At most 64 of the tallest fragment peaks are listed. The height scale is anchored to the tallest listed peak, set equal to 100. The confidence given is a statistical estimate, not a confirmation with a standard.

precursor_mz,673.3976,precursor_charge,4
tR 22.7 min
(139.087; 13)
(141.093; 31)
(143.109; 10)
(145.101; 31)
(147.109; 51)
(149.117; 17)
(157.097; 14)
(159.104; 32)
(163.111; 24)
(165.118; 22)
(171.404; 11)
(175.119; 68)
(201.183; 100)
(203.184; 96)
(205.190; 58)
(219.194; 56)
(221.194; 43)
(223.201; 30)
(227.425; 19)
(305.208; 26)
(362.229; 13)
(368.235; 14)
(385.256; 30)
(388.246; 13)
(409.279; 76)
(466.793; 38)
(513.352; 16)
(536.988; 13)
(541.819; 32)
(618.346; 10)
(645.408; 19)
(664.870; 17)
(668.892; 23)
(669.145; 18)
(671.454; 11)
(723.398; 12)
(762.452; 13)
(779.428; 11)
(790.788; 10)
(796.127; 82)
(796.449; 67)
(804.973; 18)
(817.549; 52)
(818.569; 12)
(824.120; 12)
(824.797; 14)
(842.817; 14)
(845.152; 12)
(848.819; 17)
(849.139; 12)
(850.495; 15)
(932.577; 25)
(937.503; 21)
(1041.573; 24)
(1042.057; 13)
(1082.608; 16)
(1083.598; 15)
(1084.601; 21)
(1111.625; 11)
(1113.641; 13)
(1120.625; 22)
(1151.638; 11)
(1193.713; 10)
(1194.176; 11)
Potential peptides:
- [+304.2054]-TK[+304.2054]EDEK[+304.2054]DDK[+304.2054]PIR [99%]
Explained intensity: 27%; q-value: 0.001; From protein: 26S proteasome regulatory subunit 7 (PSMC2, A0A8C2XU47); Protein positions: 12-23; Species: Capra hircus; Measured neutral mass: 2689.561 Da; Residues the ladder does not order: E3-D4, E5-D7, P10-I11
Ion assignments: 175.119: y1+, 368.235: y3-NH3+, 385.256: y3+, 409.279: y4++, 466.793: y5++, 536.988: y8+++, 541.819: b4++, 618.346: y10+++, 668.892: precursor-H2O++++, 669.145: precursor-NH3++++, 762.452: y11+++, 804.973: y8++, 817.549: y4+, 932.577: y5+, 937.503: b8++

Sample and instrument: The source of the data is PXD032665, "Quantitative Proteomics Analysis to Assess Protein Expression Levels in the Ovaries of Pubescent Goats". The sample was prepared from Capra hircus. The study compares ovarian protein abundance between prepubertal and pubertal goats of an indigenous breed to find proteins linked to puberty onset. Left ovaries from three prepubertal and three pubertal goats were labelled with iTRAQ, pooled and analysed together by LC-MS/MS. Sample conditions: strain: Anhui white goat; material: ovary; itraq mix: prepubertal and pubertal ovaries. Proteins were digested with trypsin. What were the spectra measured on? Q Exactive HF.